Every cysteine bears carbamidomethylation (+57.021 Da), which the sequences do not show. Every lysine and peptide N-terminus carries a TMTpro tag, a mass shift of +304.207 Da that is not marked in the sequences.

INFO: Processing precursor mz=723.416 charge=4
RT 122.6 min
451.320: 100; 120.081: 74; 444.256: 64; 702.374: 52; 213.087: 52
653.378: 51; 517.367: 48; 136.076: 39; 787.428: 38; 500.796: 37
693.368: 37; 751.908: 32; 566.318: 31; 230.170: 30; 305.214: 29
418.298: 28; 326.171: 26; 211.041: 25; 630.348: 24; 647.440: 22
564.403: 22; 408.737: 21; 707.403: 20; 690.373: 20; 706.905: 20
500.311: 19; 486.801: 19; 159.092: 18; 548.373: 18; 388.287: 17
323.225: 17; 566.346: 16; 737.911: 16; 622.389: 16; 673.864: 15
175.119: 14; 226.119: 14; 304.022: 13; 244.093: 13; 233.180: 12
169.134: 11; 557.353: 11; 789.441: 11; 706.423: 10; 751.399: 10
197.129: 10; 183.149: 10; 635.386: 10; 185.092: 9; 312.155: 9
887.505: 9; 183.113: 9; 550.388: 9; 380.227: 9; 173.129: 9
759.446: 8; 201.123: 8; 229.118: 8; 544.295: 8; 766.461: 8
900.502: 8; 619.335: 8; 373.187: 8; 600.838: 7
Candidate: GLFHGAIMQSGVALLPDLISDK
Reliability: confident
Molecular formula: C119[13C]14H218N28[15N]4O36S
Calculated monoisotopic mass: 2889.6283 Da
Residues the ladder does not order: G1-F3, L14-L18
Peak labels:
imm F	120.081
internal IS-CO	173.129
internal IS-H2O	183.113
internal PD-CO	185.092
internal IS	201.123
internal PD	213.087
internal DL	229.118
cleaved tag	305.214
internal LPD	326.171
internal IMQ	373.187
b4++	380.227
b5++	408.737
b6++	444.256
y1	451.320
b7++	500.796
b8++	566.318
y2	566.346
b3	622.389
b9++	630.348
y3	653.378
b10++	673.864
b11-H2O++	693.368
b11++	702.374
b12++	751.908
b4	759.446
y4	766.461
b13++	787.428
b6	887.505

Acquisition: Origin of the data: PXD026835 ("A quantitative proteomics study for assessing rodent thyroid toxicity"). Biological source: Rattus norvegicus. Sample details: strain: Wistar (RjHan:WI), male; material: liver; fraction: 1. The sample was digested using trypsin. Spectra were acquired by HCD fragmentation; the instrument was Q Exactive HF.